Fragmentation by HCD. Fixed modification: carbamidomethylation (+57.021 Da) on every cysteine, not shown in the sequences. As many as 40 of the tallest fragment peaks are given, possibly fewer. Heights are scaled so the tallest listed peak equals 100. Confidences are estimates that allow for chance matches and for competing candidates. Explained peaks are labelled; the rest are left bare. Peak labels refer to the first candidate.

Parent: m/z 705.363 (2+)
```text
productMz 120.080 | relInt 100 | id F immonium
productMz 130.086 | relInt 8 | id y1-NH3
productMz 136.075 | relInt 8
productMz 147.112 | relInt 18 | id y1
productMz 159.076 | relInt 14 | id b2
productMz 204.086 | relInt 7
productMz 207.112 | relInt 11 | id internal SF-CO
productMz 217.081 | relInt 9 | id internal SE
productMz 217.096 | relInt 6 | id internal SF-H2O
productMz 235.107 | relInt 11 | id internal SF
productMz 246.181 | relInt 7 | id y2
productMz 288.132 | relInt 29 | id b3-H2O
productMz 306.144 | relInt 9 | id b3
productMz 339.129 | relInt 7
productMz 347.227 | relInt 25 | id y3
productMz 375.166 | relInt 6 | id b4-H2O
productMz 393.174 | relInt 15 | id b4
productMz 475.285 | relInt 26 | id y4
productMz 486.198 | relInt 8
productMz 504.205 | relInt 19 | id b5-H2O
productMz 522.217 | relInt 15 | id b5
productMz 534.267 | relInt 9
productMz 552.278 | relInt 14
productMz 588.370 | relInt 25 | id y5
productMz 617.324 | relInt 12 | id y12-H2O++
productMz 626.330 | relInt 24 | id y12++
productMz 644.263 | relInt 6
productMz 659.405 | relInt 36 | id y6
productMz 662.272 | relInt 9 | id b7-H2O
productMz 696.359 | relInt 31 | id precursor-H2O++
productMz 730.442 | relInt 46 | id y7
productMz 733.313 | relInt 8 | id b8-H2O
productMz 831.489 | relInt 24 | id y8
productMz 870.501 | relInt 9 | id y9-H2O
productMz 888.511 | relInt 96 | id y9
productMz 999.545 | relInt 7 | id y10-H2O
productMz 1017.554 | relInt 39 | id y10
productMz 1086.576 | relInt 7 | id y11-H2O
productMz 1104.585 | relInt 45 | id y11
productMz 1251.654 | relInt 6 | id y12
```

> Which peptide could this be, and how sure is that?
{"ASFSEGTAALQTVK": "99%"}

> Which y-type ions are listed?
y1, y2, y3, y4, y5, y6, y7, y8, y9, y10, y11 and y12.

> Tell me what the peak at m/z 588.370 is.
At m/z 588.370 the ion is y5, which denotes the last 5 residues (LQTVK), charge 1+.